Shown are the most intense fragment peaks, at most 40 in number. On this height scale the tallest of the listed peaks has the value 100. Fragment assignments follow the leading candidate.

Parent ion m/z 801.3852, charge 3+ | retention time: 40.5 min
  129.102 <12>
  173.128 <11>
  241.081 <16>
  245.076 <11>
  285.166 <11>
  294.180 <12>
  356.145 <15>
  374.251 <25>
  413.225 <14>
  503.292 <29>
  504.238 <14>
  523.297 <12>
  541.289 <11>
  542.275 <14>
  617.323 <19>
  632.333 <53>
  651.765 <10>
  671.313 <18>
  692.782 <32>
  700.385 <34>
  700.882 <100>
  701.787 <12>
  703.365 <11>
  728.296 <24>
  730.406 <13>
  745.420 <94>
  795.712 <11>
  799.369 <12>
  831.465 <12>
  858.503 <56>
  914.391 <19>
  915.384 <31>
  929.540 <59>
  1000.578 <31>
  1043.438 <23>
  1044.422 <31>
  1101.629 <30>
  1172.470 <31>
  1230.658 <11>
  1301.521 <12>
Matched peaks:
374.251 → y3
503.292 → y4
632.333 → y5
745.420 → y6
858.503 → y7
929.540 → y8
1000.578 → y9
1101.629 → y10
1230.658 → y11
285.166 → b2
413.225 → b3
541.289 → b4
799.369 → b6
914.391 → b7
1043.438 → b8
1172.470 → b9
1301.521 → b10
701.787 → b11(2+)
129.102 → y1-H2O
692.782 → b11-H2O(2+)
728.296 → b12-H2O(2+)
795.712 → precursor-NH3(3+)
245.076 → internal ED
Call: RQQQEEDEQ[Deamidated]ETAALLEEARK
Est. probability: 75%
Runners-up: RQQQ[Deamidated]EEDEQETAALLEEARK (confidence 20%)

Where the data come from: The sample originates from Homo sapiens. Digestion enzyme: trypsin. The experiment used HCD for fragmentation.